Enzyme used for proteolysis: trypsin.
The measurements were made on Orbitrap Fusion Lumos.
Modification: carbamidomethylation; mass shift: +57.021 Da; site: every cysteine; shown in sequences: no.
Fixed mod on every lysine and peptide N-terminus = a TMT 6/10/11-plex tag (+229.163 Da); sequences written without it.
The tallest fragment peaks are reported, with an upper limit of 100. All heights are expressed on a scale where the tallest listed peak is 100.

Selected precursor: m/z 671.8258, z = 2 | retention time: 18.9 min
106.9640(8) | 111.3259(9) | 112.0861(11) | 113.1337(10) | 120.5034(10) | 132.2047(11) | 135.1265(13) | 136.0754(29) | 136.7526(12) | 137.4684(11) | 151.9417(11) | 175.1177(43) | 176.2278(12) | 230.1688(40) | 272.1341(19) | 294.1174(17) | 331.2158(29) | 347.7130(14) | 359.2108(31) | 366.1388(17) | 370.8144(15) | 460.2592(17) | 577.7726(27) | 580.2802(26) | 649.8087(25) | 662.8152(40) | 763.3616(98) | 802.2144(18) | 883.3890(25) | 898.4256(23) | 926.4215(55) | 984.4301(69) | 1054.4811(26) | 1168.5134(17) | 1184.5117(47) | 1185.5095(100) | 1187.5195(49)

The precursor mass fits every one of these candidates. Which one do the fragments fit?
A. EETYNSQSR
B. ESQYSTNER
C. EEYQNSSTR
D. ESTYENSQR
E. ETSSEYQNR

Final answer: E, ETSSEYQNR. How many b and y ions match? 4 for A, 4 for B, 4 for C, 4 for D and 10 for E.

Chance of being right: 99%
Marked peaks: 175.1177 = y(1); 580.2802 = y(4); 883.3890 = y(7); 984.4301 = y(8); 359.2108 = b(1); 460.2592 = b(2); 763.3616 = b(5); 926.4215 = b(6); 1054.4811 = b(7); 1168.5134 = b(8); 272.1341 = y(2)-NH3; 331.2158 = a(1); 898.4256 = a(6); 662.8152 = parent-H2O²⁺; 112.0861 = immonium R-NH3; 136.0754 = immonium Y; 230.1688 = tag ion